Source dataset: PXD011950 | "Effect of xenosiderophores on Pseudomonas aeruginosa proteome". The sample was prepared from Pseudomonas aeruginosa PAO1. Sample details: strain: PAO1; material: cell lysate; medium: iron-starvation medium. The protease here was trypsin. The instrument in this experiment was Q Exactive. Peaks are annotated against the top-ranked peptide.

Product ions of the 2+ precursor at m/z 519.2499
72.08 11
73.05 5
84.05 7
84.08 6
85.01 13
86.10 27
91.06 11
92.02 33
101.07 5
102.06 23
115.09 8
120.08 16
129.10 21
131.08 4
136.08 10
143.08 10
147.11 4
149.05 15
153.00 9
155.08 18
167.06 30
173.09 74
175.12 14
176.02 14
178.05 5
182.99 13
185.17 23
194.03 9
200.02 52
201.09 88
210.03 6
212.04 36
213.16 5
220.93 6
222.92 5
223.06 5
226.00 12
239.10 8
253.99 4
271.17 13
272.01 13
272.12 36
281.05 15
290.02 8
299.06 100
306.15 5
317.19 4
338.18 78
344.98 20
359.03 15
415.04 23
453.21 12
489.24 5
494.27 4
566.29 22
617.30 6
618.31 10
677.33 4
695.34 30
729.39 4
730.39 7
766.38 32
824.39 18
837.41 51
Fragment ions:
  175.12 y_1 +R
  338.18 y_2 +Y
  453.21 y_3 +D
  566.29 y_4 +L
  695.34 y_5 +E
  766.38 y_6 +A
  837.41 y_7 +A
  201.09 b_2 +AE
  272.12 b_3 +A
  677.33 y_5-H2O
  173.09 a_2
  115.09 internal-AA-CO
  143.08 internal-AA
  84.05 Imm-E-H2O
  86.10 Imm-L/I
  102.06 Imm-E
  136.08 Imm-Y
What it could be:
#1 AEAAELDYR, probability 99%
Mods: none
Theoretical neutral mass: 1036.4825 Da
Precursor mass error: +2.6 ppm
Matched intensity: 44%
Backbone bonds with an ion: 7 of 8
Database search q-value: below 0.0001
Source protein: Heme-transport protein, PhuT (phuT, Q9HV90)
Location: 139-147
Protein's organism: Pseudomonas aeruginosa
Residues whose order the peaks leave open: A1-E2